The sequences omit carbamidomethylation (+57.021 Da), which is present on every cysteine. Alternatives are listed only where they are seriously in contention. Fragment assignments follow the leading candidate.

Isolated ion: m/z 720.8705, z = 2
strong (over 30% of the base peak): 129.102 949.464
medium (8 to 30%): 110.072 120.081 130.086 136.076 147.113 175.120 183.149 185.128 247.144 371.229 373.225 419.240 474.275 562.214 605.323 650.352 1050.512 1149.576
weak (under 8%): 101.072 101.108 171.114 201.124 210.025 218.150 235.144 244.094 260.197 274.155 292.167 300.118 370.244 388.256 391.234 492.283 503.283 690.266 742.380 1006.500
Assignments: y1 147.113; y2 260.197; y3 388.256; y4 503.283; y5 650.352; y8 949.464; y9 1050.512; y10 1149.576; b2 292.167; b3 391.234; b4 492.283; y1-H2O 129.102; y1-NH3 130.086; y3-H2O 370.244; y3-NH3 371.229; b2-H2O 274.155; b3-H2O 373.225; b4-H2O 474.275; a1 101.108; int VT 201.124; int DQ 244.094; int PSD 300.118; int PSDFD 562.214; Q immonium 101.072; F immonium 120.081; Y immonium 136.076
Match: KYVTPSDFDQLK 0.99
Elemental formula: C66H101N15O21
Calculated mass: 1439.7296 Da
Cleavages seen: 8 of 11
From protein: EF-hand domain-containing protein 1 (EFHC1, Q5JVL4)
Order taken from the database: K1-Y2, P5-D7

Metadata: Sample species: Homo sapiens. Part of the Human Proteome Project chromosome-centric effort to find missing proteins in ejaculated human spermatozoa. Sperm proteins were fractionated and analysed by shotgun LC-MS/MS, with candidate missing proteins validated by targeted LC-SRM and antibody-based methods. Protease for the digest: trypsin. Peptides were fragmented with HCD.